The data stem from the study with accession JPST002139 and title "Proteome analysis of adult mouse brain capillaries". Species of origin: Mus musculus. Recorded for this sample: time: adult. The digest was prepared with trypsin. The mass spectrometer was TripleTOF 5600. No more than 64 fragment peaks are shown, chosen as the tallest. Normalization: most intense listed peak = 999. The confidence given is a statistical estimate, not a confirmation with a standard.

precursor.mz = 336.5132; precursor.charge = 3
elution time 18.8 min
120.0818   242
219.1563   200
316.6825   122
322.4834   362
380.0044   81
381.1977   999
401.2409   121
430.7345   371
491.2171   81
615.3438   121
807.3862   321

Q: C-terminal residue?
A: Arginine (R).

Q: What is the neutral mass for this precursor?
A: 1006.518 Da, obtained as 3 × (m/z − 1.00728).

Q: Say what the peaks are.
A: 316.68 is y5²⁺, 381.20 is y6²⁺, 430.73 is y7²⁺, 491.22 is b4, 120.08 is imm(F)

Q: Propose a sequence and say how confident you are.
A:
- FVEDVSRR - secure

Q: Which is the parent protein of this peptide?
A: Collagen alpha-2(VI) chain (Col6a2, Q02788), residues 870 to 877.